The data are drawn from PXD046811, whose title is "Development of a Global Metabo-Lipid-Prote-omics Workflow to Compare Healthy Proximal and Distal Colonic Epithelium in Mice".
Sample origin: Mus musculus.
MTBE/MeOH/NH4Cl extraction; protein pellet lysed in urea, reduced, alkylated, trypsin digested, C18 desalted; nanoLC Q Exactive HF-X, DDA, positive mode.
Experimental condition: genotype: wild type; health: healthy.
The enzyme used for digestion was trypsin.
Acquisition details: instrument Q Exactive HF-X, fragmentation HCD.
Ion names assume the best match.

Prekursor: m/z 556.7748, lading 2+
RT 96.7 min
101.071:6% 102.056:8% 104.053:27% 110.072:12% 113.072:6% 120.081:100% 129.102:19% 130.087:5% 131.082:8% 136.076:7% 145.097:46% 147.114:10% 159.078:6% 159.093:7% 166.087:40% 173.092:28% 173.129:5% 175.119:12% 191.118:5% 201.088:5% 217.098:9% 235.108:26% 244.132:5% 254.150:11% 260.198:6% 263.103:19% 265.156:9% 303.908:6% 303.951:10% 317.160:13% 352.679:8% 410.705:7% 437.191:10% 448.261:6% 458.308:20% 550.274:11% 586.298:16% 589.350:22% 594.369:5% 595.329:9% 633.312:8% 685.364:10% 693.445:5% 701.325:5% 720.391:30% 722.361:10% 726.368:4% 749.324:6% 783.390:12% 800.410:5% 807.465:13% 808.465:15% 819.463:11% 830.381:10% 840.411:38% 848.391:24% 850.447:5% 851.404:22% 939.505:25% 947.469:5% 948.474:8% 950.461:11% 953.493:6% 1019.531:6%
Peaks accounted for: y1 +F at 166.087, y2 +V at 265.156, y7 at 850.447, b2 +FD at 263.103, b6 at 749.324, b7 +V at 848.391, b8 +V at 947.469, b7-H2O at 830.381, a2 at 235.108, immonium F at 120.081, immonium W at 159.093
Interpretation: FDGWDKVVF, fairly confident, 95%
Mods: none; Precursor error: +1.1 ppm; Observed mass: 1111.535 Da; Residues whose order the peaks leave open: F1-D2, G3-K6